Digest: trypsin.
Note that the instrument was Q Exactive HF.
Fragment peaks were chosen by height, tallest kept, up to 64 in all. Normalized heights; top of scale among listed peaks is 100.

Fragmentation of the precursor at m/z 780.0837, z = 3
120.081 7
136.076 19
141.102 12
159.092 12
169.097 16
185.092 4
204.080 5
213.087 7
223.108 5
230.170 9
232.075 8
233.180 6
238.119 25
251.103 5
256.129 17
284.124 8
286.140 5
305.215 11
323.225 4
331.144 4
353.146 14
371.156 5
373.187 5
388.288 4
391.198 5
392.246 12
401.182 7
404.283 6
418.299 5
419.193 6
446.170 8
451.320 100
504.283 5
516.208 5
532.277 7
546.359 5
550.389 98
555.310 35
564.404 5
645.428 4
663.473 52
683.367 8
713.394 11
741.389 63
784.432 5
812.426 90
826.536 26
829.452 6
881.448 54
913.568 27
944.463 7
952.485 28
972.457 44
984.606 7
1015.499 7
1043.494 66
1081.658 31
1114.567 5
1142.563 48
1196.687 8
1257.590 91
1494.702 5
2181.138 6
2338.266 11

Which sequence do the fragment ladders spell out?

From precursor m/z 780.0837 and charge 3+, the neutral mass comes to 2337.229 Da.

Stepping through the y ions from the C-terminus, beginning from water plus a proton (19.018):
y1 451.320: +432.302 = K(+304.21)
y2 550.389: +99.069 = V
y3 663.473: +113.084 = L/I
y4 826.536: +163.063 = Y
y5 913.568: +87.032 = S
y6 984.606: +71.038 = A
y7 1081.658: +97.052 = P
y8 1196.687: +115.029 = D
From the final y ion to the full peptide (MH+): 1141.55 = an open gap

For the b series, read from the N-terminus and start from a proton (1.007):
b1 392.246: +391.239 = S with the terminal +304.21
b2 555.310: +163.064 = Y
b3 741.389: +186.079 = W
b4 812.426: +71.037 = A
b5 972.457: +160.031 = C(+57.02)
b6 1043.494: +71.037 = A
b7 1142.563: +99.069 = V
b8 1257.590: +115.027 = D

Match: (tmtpro)-SYWAC(cam)AVDPASYLVK(tmtpro), calculated mass 2337.232 Da. Note that the steps do not separate L from I.

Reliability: firm, 99%
Peak assignments:
| m/z | ion |
|---|---|
| 451.32 | y1 |
| 550.39 | y2 |
| 1257.59 | b8 |
| 812.43 | b4 |
| 1043.49 | b6 |
| 741.39 | b3 |
| 663.47 | y3 |
| 1142.56 | b7 |
| 972.46 | b5 |
| 555.31 | b2 |
| 1081.66 | y7 |
| 913.57 | y5 |
| 826.54 | y4 |
| 238.12 | int(PAS-18) |
| 136.08 | imm. Y |
| 256.13 | int(PAS) |
| 169.10 | int(PA) |
| 392.25 | b1 |
| 159.09 | imm. W |
| 141.10 | int(PA-28) |
| 305.22 | tag ion |
| 713.39 | a3 |
| 1196.69 | y8 |
| 446.17 | int(C(cam)AVD) |
| 284.12 | int(DPA) |
| 232.08 | int(AC(cam)) |
| 944.46 | a5 |
| 984.61 | y6 |
| 1015.50 | a6 |
| 213.09 | int(DP) |
| 532.28 | int(PASYL) |
| 419.19 | int(PASY) |
| 371.16 | int(DPAS) |
| 251.10 | int(SY) |
| 1494.70 | b11-18 |
| 286.14 | int(AVD) |
| 204.08 | int(AC(cam)-28) |
| 784.43 | a4 |
| 1114.57 | a7 |
| 223.11 | int(SY-28) |
| 331.14 | int(C(cam)AV) |
| 185.09 | int(DP-28) |